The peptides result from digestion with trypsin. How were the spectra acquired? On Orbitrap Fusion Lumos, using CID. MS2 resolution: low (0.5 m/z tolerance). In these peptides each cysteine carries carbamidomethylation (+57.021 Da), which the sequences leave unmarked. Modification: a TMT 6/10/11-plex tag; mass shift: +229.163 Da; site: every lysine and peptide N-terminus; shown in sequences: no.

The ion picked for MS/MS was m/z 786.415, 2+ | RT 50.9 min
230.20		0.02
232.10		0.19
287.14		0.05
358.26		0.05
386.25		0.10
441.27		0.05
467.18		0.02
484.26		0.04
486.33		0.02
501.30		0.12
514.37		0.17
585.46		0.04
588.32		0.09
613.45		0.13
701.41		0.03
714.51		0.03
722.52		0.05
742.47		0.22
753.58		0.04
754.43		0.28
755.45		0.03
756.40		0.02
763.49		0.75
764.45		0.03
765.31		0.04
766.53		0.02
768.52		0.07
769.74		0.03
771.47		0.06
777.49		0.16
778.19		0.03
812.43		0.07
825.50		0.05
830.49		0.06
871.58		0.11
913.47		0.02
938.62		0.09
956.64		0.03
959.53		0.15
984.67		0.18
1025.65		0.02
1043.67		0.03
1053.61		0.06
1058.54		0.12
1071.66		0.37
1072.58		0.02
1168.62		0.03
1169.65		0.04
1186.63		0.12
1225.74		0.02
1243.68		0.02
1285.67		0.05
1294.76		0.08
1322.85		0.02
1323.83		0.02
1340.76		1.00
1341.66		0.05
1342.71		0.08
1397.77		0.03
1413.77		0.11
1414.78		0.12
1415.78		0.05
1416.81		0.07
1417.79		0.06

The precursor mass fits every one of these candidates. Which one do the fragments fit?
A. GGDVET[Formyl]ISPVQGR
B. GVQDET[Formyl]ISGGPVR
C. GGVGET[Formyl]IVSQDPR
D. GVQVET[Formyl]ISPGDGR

Chosen: D (GVQVET[Formyl]ISPGDGR). b and y ions matched to peaks: 6 for A, 7 for B, 6 for C and 21 for D.

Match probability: 0.90
Peak assignments:
232.10: y2
287.14: b1
358.26: a2
386.25: b2 or y4-H2O
484.26: y5-NH3
486.33: a3
501.30: y5
514.37: b3
585.46: a4
588.32: y6
613.45: b4
701.41: y7
714.51: a5
742.47: b5
777.49: precursor-H2O²⁺
812.43: y8-H2O
830.49: y8
871.58: b6
956.64: a7
959.53: y9
984.67: b7
1043.67: a8
1053.61: b8-H2O
1058.54: y10
1071.66: b8
1072.58: b8 isotope
1169.65: y11-NH3
1186.63: y11
1225.74: b10
1285.67: y12
1340.76: b11
1341.66: b11 isotope
1397.77: b12